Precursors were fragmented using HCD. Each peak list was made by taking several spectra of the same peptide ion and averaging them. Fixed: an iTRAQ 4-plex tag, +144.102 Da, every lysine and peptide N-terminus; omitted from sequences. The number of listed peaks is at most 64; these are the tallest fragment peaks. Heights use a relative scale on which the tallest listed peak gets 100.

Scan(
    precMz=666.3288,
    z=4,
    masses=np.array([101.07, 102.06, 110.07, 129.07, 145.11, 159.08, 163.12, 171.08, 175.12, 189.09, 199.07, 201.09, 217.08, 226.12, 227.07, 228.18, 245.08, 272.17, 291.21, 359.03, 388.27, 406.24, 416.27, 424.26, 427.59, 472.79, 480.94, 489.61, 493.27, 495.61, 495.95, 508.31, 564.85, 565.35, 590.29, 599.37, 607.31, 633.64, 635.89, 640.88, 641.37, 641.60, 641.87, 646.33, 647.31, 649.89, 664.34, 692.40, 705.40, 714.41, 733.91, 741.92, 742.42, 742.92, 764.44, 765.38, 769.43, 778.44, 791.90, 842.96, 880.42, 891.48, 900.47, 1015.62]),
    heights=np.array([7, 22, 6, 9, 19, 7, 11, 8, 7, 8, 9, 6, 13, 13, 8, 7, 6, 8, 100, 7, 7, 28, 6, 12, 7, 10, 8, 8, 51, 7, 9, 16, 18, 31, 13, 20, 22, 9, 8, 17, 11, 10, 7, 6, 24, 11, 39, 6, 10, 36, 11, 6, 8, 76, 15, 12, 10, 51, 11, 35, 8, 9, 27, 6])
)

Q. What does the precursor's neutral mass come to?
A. Neutral mass = 4 × (m/z − 1.00728) = 2661.286 Da.

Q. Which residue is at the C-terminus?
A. It is lysine (K).

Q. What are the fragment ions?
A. 291.21: y1 | 742.92: b11-H3PO4^2+ | 778.44: b12-H3PO4^2+ | 493.27: y3 | 664.34: y5 | 714.41: b10-H3PO4^2+ | 842.96: b13-H3PO4^2+ | 406.24: y2 | 900.47: b14-H3PO4^2+ | 647.31: y5-NH3 | 607.31: y4 | 102.06: immonium E | 599.37: b8-H3PO4^2+ | 145.11: tag ion | 564.85: b7^2+ | 508.31: b6^2+ | 590.29: y4-NH3 | 217.08: internal DT | 765.38: y6 | 649.89: b9-H3PO4^2+ | 791.90: b11^2+ | 472.79: b5^2+ | 199.07: internal DT-H2O | 129.07: internal GA | 880.42: y7 | 189.09: internal DT-CO | 227.07: internal ED-H2O | 101.07: internal GA-CO | 159.08: internal TG | 1015.62: b6 | 245.08: internal ED | 646.33: y5-H2O | 201.09: internal EA

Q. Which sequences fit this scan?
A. RKLEEALS[Phospho]TEGAEDTGNSDK [fairly confident]; or RKLEEALST[Phospho]EGAEDTGNSDK [doubtful]

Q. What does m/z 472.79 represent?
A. It is b5^2+ at m/z 472.79: the first 5 residues (RKLEE), charge 2+.